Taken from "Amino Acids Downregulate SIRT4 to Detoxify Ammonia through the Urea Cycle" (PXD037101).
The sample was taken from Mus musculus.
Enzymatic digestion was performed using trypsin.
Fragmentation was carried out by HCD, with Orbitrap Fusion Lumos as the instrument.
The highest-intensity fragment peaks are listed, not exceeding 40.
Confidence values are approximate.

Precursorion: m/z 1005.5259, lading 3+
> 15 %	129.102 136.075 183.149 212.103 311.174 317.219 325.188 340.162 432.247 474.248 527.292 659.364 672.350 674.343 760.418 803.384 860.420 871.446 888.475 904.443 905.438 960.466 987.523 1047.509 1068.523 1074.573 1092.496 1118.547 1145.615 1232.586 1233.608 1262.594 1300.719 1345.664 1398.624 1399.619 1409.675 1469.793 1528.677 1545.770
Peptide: AMK(cam)EENVKTVLMNPNIASVQTNEVGLK (0.15); else AMKEENVK(cam)TVLMNPNIASVQTNEVGLK (0.15); else something unlisted (0.70)
Too few site-determining ions to place the modification firmly.
Precursor neutral mass: 3013.556 Da
Peak assignments (top candidate): 129.102 -> y1-H2O, 317.219 -> y3, 325.188 -> int(PNI), 659.364 -> y6, 760.418 -> y7, 871.446 -> y8-NH3, 888.475 -> y8, 1074.573 -> y10, 1145.615 -> y11, 1469.793 -> y14, 1545.770 -> b13